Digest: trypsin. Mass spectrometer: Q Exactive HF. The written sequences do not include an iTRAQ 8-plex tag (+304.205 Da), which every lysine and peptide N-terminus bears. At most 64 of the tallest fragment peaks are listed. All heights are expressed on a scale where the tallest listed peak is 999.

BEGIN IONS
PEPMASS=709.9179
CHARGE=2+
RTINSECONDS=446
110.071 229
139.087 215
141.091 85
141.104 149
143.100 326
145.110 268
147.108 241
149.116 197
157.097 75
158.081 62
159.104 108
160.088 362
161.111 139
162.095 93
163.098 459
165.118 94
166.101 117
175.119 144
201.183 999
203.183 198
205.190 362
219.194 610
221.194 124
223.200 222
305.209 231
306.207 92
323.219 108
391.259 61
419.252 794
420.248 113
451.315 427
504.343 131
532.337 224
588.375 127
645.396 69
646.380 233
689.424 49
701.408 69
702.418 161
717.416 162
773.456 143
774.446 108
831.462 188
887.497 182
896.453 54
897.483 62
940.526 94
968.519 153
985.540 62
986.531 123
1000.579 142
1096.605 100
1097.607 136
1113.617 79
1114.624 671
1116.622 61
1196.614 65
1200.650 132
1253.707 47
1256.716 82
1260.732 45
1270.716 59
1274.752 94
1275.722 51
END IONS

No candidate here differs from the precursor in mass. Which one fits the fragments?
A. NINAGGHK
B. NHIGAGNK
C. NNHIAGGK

The answer is A, NINAGGHK.

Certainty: very strong, 99%
What each peak is: 110.071: Imm-H | 305.209: whole tag | 391.259: a_1 | 419.252: b_1 | 451.315: y_1 | 504.343: a_2 | 532.337: b_2 | 588.375: y_2 | 645.396: y_3 | 646.380: b_3 | 689.424: a_4 | 701.408: precursor-NH3++ | 702.418: y_4 | 717.416: b_4 | 773.456: y_5 | 774.446: b_5 | 831.462: b_6 | 887.497: y_6 | 940.526: a_7 | 968.519: b_7 | 1000.579: y_7